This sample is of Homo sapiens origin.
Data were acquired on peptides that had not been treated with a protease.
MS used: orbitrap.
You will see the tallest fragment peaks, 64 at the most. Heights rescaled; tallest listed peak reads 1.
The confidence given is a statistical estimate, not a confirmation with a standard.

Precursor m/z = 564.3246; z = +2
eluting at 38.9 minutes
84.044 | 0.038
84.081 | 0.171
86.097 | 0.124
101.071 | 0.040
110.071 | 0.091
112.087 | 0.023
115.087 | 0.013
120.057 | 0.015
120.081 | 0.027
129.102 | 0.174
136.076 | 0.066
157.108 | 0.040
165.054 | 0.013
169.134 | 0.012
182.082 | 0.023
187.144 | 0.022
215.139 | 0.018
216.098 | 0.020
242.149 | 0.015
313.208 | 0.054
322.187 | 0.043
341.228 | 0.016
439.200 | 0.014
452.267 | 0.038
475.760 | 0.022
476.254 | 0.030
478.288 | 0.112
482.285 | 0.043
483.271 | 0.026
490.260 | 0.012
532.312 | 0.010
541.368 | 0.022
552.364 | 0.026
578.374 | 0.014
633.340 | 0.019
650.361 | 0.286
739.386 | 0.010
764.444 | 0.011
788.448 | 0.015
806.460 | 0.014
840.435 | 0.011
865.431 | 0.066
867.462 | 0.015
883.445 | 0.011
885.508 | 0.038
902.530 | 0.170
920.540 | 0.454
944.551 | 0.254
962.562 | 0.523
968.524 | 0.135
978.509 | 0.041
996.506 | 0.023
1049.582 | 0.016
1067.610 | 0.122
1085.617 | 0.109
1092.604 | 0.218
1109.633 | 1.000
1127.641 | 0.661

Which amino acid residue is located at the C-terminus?
Phenylalanine (F)

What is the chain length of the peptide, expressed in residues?
9 residues long.

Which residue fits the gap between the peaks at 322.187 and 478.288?
The gap equals 156.101 and corresponds to arginine (R), which has a residue mass of 156.101.

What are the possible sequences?
1. RIAPPDRRF (90%)

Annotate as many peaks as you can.
86.097 imm L/I
112.087 imm R-17
120.081 imm F
322.187 y(2)
341.228 b(3)
478.288 y(3)
633.340 b(6)-17
650.361 b(6)
788.448 b(7)-18
806.460 b(7)
944.551 b(8)-18
962.562 b(8)
1127.641 precursor

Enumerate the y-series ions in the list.
y2 and y3.

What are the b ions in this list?
b3, b6, b7 and b8.